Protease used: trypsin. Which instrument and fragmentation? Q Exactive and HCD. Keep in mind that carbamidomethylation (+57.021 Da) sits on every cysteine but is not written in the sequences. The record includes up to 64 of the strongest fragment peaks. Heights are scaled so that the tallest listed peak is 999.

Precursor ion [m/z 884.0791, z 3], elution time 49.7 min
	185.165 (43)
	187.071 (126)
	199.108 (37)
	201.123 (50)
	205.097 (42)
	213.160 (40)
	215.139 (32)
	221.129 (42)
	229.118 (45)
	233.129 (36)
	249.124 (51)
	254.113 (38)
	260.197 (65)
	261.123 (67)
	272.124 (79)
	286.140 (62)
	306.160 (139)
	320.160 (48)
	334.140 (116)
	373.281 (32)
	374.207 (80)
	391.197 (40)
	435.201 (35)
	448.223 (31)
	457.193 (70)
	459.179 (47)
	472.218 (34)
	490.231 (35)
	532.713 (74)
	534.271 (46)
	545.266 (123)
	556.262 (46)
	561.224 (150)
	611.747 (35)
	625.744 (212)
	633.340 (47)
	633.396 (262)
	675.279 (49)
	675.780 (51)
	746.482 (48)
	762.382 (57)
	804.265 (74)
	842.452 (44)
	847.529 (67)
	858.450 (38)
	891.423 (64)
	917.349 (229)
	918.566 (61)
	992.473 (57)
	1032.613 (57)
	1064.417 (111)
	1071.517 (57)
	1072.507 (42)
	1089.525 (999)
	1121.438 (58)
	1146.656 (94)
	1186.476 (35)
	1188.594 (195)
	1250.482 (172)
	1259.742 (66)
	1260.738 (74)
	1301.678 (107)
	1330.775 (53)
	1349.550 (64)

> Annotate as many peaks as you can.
[(306.160, "y2 +MR"), (435.201, "y3 +E"), (534.271, "y4 +V"), (633.340, "y5 +V"), (762.382, "y6 +E"), (891.423, "y7 +E"), (992.473, "y8 +T"), (1089.525, "y9 +P"), (545.266, "y9++"), (1188.594, "y10 +V"), (1301.678, "y11 +L"), (804.265, "b6"), (917.349, "b7 +L"), (459.179, "b7++"), (1064.417, "b8 +F"), (532.713, "b8++"), (1121.438, "b9 +G"), (561.224, "b9++"), (1250.482, "b10 +E"), (625.744, "b10++"), (1349.550, "b11 +V"), (675.279, "b11++"), (1071.517, "y9-H2O"), (1072.507, "y9-NH3"), (1186.476, "b10-CH4SO"), (185.165, "int. VL-CO"), (187.071, "int. GE"), (199.108, "int. PT"), (201.123, "int. EV-CO"), (205.097, "int. FG"), (213.160, "int. VL"), (229.118, "int. EV"), (286.140, "int. GEV"), (334.140, "int. FGE"), (457.193, "int. PTEE"), (556.262, "int. PTEEV"), (675.780, "b11++ isotope")]

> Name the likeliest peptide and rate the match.
M(ox)HNM(ox)EELFGEVLVPTEEVVEMR - high

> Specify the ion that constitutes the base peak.
m/z 1089.525 is y9: the last 9 residues (PTEEVVEMR), charge 1+.

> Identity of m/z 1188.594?
The ion y10 gives the peak at m/z 1188.594; it corresponds to the last 10 residues (VPTEEVVEMR), charge 1+.